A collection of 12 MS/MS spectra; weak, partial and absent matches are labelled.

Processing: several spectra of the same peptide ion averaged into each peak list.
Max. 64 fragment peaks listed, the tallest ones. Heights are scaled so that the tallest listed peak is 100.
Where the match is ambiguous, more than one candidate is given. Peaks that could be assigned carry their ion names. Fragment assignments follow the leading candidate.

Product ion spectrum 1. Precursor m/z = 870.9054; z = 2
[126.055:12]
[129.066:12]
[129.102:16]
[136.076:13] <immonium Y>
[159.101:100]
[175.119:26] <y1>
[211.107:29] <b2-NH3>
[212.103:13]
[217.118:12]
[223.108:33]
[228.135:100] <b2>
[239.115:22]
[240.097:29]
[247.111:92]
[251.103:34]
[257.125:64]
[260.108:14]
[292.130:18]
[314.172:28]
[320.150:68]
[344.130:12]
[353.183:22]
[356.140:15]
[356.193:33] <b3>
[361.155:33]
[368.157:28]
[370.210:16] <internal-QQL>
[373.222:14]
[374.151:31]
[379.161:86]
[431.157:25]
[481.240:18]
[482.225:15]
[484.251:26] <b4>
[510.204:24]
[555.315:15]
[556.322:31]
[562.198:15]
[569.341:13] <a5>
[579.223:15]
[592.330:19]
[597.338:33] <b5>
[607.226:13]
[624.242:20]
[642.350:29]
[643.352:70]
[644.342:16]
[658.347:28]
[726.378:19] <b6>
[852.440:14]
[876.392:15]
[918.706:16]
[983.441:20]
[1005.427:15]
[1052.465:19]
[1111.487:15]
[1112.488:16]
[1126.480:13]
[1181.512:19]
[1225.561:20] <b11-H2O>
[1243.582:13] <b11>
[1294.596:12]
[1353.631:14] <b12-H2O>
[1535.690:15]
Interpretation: VQQQLESSDLDQY[+31.9898]R (near certain, 99%)

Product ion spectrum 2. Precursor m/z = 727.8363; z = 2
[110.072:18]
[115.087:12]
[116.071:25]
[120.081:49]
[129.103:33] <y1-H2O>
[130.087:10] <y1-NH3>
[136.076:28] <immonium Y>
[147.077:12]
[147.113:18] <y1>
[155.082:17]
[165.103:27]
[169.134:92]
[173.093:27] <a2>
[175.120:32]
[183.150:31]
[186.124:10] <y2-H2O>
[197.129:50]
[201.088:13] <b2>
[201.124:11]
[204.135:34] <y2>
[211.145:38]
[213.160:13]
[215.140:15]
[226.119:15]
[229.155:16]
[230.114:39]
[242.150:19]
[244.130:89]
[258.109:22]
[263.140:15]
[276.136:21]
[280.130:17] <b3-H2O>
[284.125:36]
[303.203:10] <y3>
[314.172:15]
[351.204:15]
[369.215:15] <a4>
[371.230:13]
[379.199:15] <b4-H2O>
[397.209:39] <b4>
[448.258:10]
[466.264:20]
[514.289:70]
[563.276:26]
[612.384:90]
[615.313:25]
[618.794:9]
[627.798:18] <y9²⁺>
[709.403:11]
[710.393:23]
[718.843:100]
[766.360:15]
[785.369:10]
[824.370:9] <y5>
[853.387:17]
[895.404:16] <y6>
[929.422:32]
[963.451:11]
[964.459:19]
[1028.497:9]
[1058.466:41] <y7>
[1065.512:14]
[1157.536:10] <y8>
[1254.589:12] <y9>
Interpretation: EAPVYAC[+305.0682]LVGK (near certain, 99%)

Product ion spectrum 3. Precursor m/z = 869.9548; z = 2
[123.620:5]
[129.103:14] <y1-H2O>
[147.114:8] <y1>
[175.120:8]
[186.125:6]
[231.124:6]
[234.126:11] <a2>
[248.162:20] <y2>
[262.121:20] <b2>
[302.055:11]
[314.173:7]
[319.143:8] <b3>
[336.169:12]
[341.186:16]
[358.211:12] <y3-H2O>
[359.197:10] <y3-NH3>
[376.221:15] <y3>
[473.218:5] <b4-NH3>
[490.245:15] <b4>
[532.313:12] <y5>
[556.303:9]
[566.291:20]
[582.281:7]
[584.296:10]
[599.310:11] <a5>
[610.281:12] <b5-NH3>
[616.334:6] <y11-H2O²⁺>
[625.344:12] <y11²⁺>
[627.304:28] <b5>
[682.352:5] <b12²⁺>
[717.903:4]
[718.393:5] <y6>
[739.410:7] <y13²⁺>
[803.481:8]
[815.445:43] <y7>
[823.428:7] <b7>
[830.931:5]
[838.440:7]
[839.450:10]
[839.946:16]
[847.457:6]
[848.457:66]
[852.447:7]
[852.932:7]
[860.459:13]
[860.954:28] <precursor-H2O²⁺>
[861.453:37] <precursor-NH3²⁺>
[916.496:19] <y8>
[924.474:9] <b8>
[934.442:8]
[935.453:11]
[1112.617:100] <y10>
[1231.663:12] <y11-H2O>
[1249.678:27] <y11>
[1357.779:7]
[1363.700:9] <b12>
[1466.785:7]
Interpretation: NFGK[+43.0058]HPVTPWGVQTK (near certain, 99%)

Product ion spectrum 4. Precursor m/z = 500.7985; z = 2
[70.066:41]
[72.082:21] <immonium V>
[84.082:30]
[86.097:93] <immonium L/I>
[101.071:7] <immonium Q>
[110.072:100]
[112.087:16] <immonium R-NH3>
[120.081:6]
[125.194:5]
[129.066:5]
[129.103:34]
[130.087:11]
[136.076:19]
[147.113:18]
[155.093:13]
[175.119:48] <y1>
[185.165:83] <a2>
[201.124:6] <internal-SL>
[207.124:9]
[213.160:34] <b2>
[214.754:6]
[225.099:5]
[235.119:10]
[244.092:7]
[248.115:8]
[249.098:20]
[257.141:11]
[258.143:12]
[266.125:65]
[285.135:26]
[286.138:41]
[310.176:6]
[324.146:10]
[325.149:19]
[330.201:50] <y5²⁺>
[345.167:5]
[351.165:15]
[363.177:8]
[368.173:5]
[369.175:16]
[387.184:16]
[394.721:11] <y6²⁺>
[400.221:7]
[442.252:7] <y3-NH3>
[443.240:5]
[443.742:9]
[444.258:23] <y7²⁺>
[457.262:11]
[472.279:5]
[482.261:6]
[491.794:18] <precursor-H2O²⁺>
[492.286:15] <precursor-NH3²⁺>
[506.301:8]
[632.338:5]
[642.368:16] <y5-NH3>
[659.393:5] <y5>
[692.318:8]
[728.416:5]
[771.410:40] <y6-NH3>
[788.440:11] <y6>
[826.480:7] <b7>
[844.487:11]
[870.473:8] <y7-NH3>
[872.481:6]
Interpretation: LVESLQRR (near certain, 99%)

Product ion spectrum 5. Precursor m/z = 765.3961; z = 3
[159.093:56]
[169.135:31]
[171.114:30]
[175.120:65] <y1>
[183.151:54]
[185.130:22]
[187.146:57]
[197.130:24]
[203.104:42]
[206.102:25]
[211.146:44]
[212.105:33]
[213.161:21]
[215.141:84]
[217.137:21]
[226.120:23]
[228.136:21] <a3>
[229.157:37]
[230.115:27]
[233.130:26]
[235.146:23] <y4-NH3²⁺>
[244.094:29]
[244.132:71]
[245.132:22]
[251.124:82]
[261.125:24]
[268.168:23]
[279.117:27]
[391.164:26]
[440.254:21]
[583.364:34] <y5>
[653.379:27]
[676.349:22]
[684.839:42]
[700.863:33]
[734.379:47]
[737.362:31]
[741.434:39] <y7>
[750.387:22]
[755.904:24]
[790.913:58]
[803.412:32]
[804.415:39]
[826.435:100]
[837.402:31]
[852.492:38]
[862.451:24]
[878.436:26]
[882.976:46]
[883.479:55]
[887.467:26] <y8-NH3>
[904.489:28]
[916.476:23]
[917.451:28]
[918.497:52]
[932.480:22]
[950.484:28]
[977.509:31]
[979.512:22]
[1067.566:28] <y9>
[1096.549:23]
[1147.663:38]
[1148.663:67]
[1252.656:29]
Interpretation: ASPSLLD[+45.9877]GIVVEYYGTPTPLR (very likely, 90%)

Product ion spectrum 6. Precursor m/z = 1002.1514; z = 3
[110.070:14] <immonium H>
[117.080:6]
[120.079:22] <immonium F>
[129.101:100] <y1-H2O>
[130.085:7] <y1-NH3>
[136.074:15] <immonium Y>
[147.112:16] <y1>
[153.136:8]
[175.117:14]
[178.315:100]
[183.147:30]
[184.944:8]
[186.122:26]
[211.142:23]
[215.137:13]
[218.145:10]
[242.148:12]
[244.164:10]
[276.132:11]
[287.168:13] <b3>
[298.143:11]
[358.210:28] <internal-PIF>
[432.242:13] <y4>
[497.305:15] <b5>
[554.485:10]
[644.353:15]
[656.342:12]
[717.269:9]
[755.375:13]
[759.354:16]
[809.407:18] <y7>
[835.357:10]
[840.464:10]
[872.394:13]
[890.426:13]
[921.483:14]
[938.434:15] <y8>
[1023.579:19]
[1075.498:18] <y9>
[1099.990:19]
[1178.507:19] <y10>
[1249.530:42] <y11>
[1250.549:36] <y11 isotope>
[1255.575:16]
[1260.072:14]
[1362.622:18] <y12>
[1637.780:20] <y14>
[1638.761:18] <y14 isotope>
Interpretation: TGKPIFYTSADSVFQIACHEETFGLDK (very likely, 90%)

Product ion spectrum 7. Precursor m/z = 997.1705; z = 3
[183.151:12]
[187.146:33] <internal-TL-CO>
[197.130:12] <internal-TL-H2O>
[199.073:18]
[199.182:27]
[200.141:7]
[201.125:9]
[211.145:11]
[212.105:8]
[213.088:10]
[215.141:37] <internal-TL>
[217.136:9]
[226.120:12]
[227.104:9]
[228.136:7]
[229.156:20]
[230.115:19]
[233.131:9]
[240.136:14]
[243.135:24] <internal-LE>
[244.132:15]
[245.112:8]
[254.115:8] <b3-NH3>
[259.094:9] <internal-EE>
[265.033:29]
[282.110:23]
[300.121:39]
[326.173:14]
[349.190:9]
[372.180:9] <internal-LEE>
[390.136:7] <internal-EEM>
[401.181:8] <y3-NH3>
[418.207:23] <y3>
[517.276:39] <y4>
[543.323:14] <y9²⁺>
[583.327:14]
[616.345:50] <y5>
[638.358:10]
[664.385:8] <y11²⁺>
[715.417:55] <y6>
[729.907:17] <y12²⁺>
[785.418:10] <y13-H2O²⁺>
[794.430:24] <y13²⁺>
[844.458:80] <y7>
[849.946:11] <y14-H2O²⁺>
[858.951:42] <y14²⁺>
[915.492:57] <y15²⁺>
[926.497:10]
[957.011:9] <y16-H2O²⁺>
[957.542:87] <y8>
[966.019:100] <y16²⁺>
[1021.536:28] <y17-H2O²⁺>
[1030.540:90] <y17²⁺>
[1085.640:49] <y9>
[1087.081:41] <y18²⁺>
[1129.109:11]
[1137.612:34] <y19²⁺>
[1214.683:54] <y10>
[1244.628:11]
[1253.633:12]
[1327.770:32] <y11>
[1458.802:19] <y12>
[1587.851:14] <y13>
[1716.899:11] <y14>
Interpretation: AQAREC[+57.0215]TLETLEEMLEKLEVVVNER (near certain, 99%)

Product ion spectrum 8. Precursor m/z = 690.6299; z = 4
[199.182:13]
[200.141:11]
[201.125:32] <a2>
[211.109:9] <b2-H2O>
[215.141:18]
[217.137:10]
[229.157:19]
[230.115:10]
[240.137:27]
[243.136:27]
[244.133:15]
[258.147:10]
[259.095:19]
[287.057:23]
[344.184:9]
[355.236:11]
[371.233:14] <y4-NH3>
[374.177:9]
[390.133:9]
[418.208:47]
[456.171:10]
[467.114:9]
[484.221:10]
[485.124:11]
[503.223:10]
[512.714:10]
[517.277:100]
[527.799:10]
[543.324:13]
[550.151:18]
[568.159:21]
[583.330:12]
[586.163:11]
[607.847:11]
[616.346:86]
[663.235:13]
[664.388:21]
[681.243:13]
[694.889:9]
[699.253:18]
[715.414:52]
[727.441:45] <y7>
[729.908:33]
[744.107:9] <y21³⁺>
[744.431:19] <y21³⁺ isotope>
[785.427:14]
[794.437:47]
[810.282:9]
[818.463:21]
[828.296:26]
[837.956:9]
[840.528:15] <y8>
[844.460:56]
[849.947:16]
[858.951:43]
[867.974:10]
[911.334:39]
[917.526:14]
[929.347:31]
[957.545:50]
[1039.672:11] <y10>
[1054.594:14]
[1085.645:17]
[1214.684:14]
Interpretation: EVDWTQLDHVIDAVVAKIPELAGIK (toss-up, 60%)

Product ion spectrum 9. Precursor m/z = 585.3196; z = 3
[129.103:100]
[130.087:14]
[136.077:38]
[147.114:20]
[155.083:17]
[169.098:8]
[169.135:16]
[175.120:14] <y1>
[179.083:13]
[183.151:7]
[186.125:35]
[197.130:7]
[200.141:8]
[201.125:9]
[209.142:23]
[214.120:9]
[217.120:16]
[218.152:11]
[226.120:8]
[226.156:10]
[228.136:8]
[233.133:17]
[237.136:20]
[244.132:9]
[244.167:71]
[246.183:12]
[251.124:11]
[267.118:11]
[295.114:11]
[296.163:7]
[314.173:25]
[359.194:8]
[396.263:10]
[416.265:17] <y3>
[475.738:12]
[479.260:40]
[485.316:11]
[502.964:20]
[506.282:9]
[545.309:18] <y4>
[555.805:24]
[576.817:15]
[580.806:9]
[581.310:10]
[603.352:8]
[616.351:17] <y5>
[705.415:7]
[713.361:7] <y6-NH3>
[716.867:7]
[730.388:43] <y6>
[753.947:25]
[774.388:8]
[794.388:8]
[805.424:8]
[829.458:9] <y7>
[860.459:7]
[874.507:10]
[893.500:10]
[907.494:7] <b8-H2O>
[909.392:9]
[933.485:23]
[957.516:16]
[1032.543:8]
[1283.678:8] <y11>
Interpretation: KVAK[+43.9898]PVEEVNAEIQR (very likely, 90%)

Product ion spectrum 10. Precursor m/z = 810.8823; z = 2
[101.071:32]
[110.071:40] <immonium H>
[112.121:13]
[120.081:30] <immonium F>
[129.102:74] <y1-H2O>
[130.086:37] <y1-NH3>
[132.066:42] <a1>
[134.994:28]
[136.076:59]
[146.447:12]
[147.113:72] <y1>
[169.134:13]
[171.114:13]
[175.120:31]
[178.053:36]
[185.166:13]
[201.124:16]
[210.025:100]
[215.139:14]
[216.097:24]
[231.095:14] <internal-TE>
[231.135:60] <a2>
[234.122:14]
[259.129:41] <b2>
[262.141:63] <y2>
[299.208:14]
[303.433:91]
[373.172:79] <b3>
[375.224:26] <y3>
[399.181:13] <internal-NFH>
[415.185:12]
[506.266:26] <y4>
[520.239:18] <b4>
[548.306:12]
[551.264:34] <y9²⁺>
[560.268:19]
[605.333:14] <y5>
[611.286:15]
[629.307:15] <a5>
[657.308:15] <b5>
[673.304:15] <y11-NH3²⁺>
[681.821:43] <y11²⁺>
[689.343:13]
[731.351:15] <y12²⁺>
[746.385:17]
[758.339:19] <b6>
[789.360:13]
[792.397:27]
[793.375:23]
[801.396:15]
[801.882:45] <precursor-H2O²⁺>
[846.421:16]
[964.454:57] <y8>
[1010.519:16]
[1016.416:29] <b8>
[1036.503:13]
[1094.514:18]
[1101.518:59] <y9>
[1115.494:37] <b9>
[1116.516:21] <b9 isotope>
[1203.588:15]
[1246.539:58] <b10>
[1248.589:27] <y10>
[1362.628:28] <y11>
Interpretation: [+58.0055]-TVNFHTEEVMLDK (near certain, 99%)

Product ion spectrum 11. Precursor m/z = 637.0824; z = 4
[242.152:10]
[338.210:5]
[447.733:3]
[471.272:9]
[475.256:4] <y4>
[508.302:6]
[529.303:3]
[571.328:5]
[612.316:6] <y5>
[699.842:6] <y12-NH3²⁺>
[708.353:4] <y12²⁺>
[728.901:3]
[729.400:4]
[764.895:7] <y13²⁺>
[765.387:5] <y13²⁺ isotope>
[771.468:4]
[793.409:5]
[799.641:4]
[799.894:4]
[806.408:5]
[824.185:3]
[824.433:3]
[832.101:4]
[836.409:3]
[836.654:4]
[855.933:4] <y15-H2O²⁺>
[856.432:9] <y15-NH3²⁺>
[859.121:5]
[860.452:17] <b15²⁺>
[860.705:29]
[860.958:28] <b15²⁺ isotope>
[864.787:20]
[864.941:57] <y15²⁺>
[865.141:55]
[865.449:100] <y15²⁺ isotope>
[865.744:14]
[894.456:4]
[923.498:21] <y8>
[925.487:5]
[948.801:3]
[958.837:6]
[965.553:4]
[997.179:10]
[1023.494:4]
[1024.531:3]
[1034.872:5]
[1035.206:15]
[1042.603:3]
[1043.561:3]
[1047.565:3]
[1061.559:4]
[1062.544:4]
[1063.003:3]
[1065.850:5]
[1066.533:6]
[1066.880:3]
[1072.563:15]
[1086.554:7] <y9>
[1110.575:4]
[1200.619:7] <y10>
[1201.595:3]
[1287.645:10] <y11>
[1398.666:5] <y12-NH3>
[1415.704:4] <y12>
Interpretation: M[+15.9949]NNITVKSLIQSNYPTLHQAEK (very likely, 90%)

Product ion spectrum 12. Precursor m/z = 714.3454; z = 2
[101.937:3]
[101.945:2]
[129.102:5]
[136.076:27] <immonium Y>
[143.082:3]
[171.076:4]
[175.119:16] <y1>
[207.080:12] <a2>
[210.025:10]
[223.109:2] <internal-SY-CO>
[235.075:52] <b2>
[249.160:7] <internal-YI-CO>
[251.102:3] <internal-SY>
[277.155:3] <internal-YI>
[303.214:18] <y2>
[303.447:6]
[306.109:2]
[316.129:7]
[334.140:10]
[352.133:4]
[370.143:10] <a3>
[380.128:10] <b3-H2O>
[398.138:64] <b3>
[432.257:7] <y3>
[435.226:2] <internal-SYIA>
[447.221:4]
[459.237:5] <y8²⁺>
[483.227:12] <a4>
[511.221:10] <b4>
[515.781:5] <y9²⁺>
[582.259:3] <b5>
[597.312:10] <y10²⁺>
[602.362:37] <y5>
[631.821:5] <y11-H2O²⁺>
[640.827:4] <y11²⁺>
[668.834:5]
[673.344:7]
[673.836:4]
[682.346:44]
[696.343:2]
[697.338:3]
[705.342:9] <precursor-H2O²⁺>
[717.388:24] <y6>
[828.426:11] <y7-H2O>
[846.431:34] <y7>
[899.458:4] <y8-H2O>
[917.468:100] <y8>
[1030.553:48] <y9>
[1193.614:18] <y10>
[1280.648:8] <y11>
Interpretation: [+45.9877]-TSYIAEDGIEKR (near certain, 99%)

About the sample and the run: Derived from Escherichia coli. Fragment ions were generated by HCD.